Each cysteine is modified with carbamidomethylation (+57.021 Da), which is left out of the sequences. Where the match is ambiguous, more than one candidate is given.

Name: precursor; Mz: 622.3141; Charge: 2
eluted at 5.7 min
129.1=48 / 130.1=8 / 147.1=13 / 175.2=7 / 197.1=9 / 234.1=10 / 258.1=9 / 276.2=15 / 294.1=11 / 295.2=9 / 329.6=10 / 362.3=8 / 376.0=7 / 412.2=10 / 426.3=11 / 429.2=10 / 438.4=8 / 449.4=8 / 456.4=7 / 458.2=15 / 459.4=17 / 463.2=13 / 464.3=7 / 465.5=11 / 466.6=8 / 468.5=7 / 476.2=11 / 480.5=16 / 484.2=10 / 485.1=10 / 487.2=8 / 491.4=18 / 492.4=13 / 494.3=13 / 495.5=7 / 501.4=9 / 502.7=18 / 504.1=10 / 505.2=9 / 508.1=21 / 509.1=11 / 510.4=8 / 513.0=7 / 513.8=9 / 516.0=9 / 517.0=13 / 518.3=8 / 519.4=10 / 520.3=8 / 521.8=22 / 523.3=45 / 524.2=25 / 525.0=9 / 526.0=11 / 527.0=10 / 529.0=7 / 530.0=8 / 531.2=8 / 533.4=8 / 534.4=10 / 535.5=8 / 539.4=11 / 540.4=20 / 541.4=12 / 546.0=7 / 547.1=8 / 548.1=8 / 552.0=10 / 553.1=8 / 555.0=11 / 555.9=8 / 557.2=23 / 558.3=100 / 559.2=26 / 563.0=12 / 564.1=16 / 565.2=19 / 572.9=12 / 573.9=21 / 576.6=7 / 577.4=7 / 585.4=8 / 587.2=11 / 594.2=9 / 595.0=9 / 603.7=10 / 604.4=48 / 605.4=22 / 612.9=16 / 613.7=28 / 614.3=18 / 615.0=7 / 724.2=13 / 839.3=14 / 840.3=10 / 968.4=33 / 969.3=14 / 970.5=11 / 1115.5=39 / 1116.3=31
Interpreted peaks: y1+ +K at 147.1, y2+ +E at 276.2, y4+ +AE at 476.2, y9+ at 1115.5, y9++ at 558.3, b8+ at 968.4, y1-H2O+ at 129.1, y2-H2O+ at 258.1, y7+ or b7+ at 839.3, b8+ isotope at 969.3, y9+ isotope at 1116.3
Suggested sequence: KYLSFEAEEK, probability 0.99
Chemical formula: C57H86N12O19
Backbone bonds with an ion: 4 of 9
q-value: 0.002
Cleavage: one end was not made by the enzyme

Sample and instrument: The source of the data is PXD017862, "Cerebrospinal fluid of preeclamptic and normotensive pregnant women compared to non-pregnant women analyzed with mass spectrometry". Sampled organism(s): Homo sapiens. Recorded for this sample: material: cerebrospinal fluid; clinical group: non-pregnant. Digestion protease: trypsin. Run on Orbitrap Fusion Lumos, fragmented with HCD. Expect fragment mass errors of up to 0.5 m/z.